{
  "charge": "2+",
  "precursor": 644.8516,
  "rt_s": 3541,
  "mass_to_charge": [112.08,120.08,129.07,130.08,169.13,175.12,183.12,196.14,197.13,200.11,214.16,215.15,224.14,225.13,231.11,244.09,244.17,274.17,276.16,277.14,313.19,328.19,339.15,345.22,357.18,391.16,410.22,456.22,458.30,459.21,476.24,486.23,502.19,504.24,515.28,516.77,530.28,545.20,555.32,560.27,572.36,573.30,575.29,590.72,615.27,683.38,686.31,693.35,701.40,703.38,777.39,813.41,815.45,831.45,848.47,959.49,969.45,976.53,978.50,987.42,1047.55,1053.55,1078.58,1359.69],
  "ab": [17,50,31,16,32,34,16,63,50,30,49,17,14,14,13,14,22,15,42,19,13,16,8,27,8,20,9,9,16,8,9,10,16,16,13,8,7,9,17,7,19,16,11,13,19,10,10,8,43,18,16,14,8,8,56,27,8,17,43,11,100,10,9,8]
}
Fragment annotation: 120.08: imm. F | 175.12: y1 | 214.16: a2 | 224.14: b2-H2O | 313.19: b3 | 345.22: y3 | 357.18: int. ENL | 391.16: int. FEN | 458.30: y4 | 515.28: y9-H2O++ | 555.32: y5-NH3 | 683.38: y6-H2O | 701.40: y6 | 848.47: y7 | 959.49: y8-NH3 | 976.53: y8 | 1047.55: y9
Interpretation: QIAQFENLAVR
Probability: 99%
Precursor mass error: -3.8 ppm
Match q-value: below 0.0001
Organism: Corynebacterium glutamicum
Observed mass: 1287.689 Da
Stretches of unproven order: Q1-I2, E6-N7, A9-V10

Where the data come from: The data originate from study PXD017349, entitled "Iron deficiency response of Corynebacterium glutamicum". Species of origin: Corynebacterium glutamicum ATCC 13032. Proteolysis was carried out with trypsin. The instrument used was TripleTOF 6600.